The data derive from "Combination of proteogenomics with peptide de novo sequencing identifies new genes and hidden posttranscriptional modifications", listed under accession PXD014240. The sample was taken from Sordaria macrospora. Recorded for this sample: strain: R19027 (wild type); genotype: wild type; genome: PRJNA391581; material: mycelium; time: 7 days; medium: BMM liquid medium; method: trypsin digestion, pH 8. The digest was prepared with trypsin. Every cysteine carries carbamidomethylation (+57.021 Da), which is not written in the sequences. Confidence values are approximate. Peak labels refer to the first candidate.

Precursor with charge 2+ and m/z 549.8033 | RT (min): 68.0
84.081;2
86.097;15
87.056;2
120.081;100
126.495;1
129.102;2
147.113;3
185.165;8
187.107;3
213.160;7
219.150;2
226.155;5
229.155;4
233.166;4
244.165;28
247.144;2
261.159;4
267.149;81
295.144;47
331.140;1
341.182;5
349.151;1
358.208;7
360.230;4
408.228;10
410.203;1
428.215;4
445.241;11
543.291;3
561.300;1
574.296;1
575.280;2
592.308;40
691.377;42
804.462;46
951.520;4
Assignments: 84.081 = Imm-K-17 | 86.097 = Imm-L/I | 87.056 = Imm-N | 120.081 = Imm-F | 129.102 = y1-18 | 147.113 = y1 | 185.165 = int LV-28 | 213.160 = int LV | 219.150 = int VF-28 | 226.155 = y2-18 | 233.166 = int FL-28 | 244.165 = y2 | 247.144 = int VF | 261.159 = int FL | 267.149 = a2 | 295.144 = b2 | 331.140 = int FSN-18 | 341.182 = y3-17 | 349.151 = int FSN | 358.208 = y3 | 360.230 = int FLV | 408.228 = b3 | 428.215 = y4-17 | 445.241 = y4 | 574.296 = y5-18 | 575.280 = y5-17 | 592.308 = y5 | 691.377 = y6 | 804.462 = y7 | 951.520 = y8
Suggested sequence: FFLVFSNPK (0.99)
Molecular formula: C56H79N11O12 | Share of listed intensity explained: 97% | Protein match: Protein farnesyltransferase/geranylgeranyltransferase type-1 subunit alpha (SMACR_03092, A0A8S8ZDD7) | Taxon: Sordaria macrospora